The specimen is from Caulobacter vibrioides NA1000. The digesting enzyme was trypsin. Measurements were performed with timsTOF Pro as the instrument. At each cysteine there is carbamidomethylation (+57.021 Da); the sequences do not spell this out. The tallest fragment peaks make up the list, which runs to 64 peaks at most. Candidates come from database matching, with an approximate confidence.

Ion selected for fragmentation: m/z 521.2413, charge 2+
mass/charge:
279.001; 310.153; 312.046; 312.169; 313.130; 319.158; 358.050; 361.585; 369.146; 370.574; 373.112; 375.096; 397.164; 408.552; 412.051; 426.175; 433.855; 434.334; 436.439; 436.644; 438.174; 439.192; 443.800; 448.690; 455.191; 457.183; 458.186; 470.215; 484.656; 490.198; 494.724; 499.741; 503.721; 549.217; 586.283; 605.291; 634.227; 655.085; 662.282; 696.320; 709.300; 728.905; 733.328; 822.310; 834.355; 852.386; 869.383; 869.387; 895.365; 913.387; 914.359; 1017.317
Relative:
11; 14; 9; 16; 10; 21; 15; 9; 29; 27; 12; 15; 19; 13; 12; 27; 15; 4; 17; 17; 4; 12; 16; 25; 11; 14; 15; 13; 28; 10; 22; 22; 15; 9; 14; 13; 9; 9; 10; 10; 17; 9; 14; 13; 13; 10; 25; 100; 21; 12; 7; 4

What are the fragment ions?
319.158  y3 +GDK
869.387  y7
310.153  b3 +TAH
439.192  b4 +E
895.365  b8
457.183  int. HFGD

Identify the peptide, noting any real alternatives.
TAHEHFGDK
Match confidence: probable, 95%

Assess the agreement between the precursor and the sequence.
The calculated m/z equals 521.2411; accordingly, the error equals +0.5 ppm.

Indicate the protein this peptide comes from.
Adenosine 5'-phosphosulfate reductase (cysH, A0A0H3C7B1), residues 32 to 40.

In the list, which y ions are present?
y3 and y7.

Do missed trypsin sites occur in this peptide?
No missed sites.